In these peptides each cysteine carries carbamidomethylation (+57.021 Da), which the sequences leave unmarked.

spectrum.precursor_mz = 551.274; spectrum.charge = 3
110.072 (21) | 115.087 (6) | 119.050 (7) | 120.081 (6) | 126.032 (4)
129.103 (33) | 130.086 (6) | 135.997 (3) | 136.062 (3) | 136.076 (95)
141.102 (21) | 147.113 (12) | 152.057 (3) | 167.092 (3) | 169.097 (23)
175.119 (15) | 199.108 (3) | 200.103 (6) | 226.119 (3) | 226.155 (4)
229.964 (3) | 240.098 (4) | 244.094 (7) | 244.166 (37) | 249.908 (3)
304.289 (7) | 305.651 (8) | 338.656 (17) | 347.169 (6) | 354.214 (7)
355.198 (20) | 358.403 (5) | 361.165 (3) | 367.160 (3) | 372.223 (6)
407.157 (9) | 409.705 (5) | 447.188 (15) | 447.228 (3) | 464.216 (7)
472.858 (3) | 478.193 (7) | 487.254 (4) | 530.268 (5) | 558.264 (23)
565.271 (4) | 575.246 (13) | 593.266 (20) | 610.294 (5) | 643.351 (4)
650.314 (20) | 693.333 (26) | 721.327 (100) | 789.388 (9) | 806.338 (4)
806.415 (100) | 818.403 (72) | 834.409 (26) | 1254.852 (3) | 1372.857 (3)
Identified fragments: y1 +K (147.113), y2 +P (244.166), y3 +Q (372.223), y4 +D (487.254), y5 +Y (650.314), y7 +PA (818.403), y7^2 (409.705), b5 (593.266), b6 +Q (721.327), b6^2 (361.165), b7 +L (834.409), y1-H2O (129.103), y1-NH3 (130.086), y2-H2O (226.155), y3-H2O (354.214), y3-NH3 (355.198), a5 (565.271), a6 (693.333), a7 (806.415), int PA-CO (141.102), int PA (169.097), int QP (226.119), int DQ (244.094), int YDQ (407.157), int PAYD (447.188), int AYDQ (478.193), int PAYDQ (575.246), imm Y (136.076)
First choice: YGSREQLPAYDQPK (99%)
Mods: none
Molecular formula: C73H110N20O24
Calculated monoisotopic mass: 1650.8002 Da
Matched intensity: 77%
Source protein: G-protein coupled receptors family 1 profile domain-containing protein (A0A913X7H3)
Residues: 434-447
Neutral mass: 1650.800 Da
Residues whose order the peaks leave open: Y1-E5, P8-A9

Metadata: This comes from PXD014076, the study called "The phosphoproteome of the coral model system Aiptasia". The specimen is from Exaiptasia diaphana. Sample conditions: material: whole anemones; extract: TiO2 phosphopeptide enrichment after high pH fractionation. Digested with trypsin. Processing: isotope clusters collapsed and converted to charge 1; other peaks left as measured.